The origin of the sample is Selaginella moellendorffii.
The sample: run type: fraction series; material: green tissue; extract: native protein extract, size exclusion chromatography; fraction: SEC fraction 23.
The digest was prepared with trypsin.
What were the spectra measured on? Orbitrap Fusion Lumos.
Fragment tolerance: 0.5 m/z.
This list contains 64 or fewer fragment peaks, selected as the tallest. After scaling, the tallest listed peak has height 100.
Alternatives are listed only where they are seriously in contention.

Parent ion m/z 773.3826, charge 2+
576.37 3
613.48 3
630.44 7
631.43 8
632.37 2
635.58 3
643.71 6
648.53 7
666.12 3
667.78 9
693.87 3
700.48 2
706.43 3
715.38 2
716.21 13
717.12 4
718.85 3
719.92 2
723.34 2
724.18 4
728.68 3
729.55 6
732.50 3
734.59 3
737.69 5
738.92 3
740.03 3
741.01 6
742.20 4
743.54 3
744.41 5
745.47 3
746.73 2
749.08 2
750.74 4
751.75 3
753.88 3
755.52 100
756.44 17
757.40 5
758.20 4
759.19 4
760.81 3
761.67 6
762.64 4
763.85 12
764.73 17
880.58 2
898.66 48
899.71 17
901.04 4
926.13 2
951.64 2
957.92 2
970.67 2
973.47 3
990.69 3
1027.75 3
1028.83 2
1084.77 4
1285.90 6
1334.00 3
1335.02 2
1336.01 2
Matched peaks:
| m/z | ion |
|---|---|
| 576.37 | y5 |
| 898.66 | y9 |
| 1027.75 | y10 |
| 1084.77 | y11 |
| 1285.90 | y13 |
| 648.53 | b6 |
| 970.67 | b10 |
| 880.58 | y9-H2O |
| 631.43 | b6-NH3 |
| 764.73 | prec-H2O++ |
| 632.37 | b6-NH3 M+1 |
Suggested sequence: FLSNGEPGPASQVDK
Confidence: high, 99%
Close rivals: none close
Modified residues: none; Formula: C67H104N18O24; Intensity explained: 24%; Backbone bonds with an ion: 5 of 14; Neutral mass: 1544.751 Da; Order not shown by the fragments: F1-L2, S3-N4, P7-A10, S11-K15